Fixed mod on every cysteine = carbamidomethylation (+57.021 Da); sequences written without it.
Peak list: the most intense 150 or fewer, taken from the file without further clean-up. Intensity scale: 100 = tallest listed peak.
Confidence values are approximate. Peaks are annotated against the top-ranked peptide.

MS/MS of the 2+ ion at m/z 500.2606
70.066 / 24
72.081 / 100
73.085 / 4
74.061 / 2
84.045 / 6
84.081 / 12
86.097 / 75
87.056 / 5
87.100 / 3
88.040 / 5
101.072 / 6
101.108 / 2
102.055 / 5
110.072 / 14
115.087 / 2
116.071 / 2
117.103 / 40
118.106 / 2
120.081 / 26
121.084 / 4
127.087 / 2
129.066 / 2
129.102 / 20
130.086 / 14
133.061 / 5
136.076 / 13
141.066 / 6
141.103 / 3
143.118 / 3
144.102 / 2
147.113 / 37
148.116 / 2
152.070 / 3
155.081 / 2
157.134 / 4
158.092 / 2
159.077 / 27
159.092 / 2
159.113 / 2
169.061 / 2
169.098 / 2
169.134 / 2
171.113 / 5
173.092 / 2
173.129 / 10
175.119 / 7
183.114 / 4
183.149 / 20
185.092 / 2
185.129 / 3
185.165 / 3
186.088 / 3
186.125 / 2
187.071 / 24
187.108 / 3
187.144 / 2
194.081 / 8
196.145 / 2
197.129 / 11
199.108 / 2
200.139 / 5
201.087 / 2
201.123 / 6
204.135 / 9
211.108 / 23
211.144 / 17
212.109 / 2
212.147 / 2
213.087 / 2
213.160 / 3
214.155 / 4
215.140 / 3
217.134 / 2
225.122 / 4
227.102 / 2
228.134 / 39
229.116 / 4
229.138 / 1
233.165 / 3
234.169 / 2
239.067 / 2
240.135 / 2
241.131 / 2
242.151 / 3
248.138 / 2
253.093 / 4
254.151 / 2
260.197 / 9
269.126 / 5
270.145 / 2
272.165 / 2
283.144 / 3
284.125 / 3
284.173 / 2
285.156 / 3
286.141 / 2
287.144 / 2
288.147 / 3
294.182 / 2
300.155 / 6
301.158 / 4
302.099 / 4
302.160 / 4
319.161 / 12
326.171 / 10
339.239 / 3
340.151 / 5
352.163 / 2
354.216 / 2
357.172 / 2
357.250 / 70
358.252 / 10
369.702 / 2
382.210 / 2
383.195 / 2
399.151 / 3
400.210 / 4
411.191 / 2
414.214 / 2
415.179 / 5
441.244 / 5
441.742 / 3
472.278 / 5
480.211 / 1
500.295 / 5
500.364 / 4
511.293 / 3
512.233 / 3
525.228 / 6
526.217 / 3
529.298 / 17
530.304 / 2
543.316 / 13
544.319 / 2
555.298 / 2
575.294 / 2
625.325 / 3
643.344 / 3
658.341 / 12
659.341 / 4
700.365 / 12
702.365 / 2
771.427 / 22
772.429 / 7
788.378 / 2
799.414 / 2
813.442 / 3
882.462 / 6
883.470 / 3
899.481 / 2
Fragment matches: 147.113 y1, 204.135 y2, 319.161 y3, 529.298 y5, 643.344 y6, 700.365 y7, 813.442 y8, 187.071 b2, 300.155 b3, 129.102 y1-H2O, 130.086 y1-NH3, 186.125 y2-H2O, 187.108 y2-NH3, 511.293 y5-H2O, 625.325 y6-H2O, 169.061 b2-H2O, 88.040 a1, 159.077 a2, 242.151 internal-ALG, 269.126 internal-GNP, 285.156 internal-LGN, 286.141 internal-IDG, 326.171 internal-PID, 382.210 internal-LGNP, 383.195 internal-PIDG, 70.066 P immonium, 84.081 K-NH3 immonium, 86.097 L/I immonium, 87.056 N immonium, 101.108 K immonium, 87.100 L/I immonium 13C, 148.116 y1 13C, 530.304 y5 13C
Matches:
1) DALGNPIDGK | near certain
PTMs: none
Elemental formula: C42H70N12O16
Precursor error: +3.4 ppm
Explained intensity: 32%
Bonds covered: 7 of 9
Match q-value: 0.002
Organism: Caenorhabditis elegans
Neutral mass: 998.507 Da

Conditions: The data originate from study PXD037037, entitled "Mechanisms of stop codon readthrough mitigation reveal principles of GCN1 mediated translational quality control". Species listed for the study: Caenorhabditis elegans and Homo sapiens. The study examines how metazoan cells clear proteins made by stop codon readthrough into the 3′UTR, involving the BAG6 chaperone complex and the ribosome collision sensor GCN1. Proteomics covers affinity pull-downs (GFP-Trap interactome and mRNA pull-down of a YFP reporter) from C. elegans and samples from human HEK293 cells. The protein sample was treated with trypsin for digestion. For these measurements the instrument was Q Exactive HF and fragmentation was done by HCD.